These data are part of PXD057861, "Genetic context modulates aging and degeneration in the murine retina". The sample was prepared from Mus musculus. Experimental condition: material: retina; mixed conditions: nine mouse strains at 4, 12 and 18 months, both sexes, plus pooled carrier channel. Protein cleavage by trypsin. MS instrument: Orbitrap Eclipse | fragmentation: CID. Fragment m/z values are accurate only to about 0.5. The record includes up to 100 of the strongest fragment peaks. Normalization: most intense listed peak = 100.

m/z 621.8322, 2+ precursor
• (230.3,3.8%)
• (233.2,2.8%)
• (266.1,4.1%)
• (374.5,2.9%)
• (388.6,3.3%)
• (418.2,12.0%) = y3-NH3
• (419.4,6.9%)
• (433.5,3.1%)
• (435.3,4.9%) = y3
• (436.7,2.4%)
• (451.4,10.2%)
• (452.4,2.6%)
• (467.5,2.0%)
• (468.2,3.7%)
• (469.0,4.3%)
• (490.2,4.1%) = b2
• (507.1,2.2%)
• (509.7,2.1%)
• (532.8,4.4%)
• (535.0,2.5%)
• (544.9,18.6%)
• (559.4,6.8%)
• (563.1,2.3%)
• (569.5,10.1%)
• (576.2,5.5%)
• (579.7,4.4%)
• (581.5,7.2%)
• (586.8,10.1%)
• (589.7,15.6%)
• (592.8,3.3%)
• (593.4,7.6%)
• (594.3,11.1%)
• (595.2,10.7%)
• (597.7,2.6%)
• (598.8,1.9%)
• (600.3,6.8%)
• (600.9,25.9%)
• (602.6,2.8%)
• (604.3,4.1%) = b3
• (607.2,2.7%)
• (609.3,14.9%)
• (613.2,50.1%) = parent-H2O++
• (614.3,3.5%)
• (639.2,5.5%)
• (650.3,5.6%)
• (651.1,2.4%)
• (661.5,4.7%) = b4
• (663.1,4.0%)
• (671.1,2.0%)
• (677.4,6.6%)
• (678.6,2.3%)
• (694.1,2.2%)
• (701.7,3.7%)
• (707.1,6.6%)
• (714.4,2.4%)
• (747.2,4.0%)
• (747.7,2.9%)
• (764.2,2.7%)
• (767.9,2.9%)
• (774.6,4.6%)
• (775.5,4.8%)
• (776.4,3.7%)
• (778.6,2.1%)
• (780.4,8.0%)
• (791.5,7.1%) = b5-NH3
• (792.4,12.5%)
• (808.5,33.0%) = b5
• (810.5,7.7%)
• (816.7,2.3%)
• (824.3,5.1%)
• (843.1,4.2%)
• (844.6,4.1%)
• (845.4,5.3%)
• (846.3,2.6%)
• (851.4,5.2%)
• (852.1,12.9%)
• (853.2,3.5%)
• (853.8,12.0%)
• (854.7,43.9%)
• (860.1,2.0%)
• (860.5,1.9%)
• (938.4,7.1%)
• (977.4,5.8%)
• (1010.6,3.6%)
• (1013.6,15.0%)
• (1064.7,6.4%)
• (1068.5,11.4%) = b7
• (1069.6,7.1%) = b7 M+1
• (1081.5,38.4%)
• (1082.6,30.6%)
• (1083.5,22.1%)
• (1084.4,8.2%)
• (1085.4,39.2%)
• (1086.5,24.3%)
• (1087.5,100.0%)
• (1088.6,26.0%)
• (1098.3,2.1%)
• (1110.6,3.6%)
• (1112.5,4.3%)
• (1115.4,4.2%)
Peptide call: [TMTpro]-NANGFPYR
Confidence in the match: 0.90
Modified residues: a TMTpro tag on the N-terminus; Monoisotopic mass: 1241.6478 Da; Error: +1.7 ppm; Backbone bonds with an ion: 5 of 7; Source protein: Microtubule-associated protein 2 (Map2, P20357); Location: 44-51; Neutral mass: 1241.650 Da